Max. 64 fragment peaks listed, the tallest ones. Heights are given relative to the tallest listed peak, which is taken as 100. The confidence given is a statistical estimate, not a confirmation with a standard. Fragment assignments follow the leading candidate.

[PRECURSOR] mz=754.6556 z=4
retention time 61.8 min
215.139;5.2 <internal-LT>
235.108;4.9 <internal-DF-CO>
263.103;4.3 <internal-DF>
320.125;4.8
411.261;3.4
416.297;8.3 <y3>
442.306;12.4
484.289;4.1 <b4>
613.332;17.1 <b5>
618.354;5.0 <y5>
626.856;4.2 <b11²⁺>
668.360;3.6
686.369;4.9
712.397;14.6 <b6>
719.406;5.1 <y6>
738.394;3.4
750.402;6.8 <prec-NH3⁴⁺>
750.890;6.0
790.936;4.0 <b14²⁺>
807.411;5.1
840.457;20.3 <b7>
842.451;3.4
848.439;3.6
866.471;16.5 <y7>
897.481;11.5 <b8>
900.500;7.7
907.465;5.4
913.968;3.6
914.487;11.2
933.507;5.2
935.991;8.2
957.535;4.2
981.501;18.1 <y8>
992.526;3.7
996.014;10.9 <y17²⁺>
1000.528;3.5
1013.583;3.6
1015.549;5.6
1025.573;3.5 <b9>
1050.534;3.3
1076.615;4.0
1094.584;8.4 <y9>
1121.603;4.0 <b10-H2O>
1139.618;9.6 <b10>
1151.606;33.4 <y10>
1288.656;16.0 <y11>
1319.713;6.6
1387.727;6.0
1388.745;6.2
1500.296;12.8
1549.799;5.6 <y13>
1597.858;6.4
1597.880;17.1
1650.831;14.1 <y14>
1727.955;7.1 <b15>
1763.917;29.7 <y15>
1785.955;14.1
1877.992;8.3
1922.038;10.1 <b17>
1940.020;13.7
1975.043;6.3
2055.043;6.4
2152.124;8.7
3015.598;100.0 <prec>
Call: LRVDEVQGKNLLTNFHGLDFTSDKLR (secure, 99%)
Modifications: none; Chemical formula: C133H215N39O41; Calculated mass: 3014.5938 Da; Precursor mass error: -0.2 ppm; Explained intensity: 63%; Backbone bonds with an ion: 19 of 25; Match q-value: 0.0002; From protein: Small ribosomal subunit protein eS1 (RPS1, P40910); Taxon: Candida albicans; Precursor neutral mass: 3014.593 Da

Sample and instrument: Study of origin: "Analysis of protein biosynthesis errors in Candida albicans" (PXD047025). The sample was taken from Candida albicans. Recorded for this sample: strain: T0; genotype: wild type; material: cells; medium: YPD; time: exponential phase (OD 1.0-1.5). Proteins were subjected to digestion with trypsin. The mass spectrometer was Q Exactive.